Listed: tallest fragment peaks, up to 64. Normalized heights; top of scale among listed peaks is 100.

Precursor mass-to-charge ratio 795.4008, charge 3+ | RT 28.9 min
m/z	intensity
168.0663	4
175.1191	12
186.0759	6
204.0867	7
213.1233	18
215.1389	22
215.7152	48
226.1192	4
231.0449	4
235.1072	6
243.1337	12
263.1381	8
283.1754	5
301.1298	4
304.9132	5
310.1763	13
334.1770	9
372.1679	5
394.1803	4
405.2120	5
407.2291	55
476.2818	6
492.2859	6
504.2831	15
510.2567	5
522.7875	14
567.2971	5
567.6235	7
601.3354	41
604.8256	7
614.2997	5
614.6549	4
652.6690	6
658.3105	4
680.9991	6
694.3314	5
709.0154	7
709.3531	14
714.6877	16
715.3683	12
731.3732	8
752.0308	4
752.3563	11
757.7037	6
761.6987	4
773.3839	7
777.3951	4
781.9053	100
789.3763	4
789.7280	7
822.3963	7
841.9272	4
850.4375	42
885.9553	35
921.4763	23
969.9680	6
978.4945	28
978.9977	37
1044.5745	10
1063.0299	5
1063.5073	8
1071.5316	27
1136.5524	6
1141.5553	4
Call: LEWNAAHPQEEQPQGQPIRR
Confidence: fairly confident
Modifications: none
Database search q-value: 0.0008
From protein: Uncharacterized protein (HERILL_LOCUS5467, A0A7R8ULW8)
Species: Hermetia illucens
Order not shown by the fragments: P8-E10, E11-Q12, P13-R19
Assignments:
- y1, 175.1191
- a2, 215.1389
- int(PQ), 226.1192
- b2, 243.1337
- int(WN), 301.1298
- int(WNA), 372.1679
- y8^2, 476.2818
- y10^2, 604.8256
- b5, 614.2997
- y17^3, 652.6690
- y18^3, 714.6877
- y19^3, 757.7037
- y13-NH3^2, 773.3839
- y13^2, 781.9053
- precursor-NH3^3, 789.7280
- b7, 822.3963
- y14-NH3^2, 841.9272
- y14^2, 850.4375
- y15^2, 885.9553
- y16^2, 921.4763
- y17-NH3^2, 969.9680
- y17^2, 978.4945
- y17^2 13C, 978.9977
- y18-NH3^2, 1063.0299
- y18^2, 1071.5316

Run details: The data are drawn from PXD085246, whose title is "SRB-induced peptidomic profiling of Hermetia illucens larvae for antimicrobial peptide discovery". The sample is from Hermetia illucens. Sample details: material: whole larvae; time: fifth-instar larvae, 24 h after challenge; treatment: untreated control; extract: 8 M urea lysate, ultrafiltration filtrate (peptides). The analysis was done without digesting the sample with a protease. MS/MS on Q Exactive HF-X, fragmentation by HCD.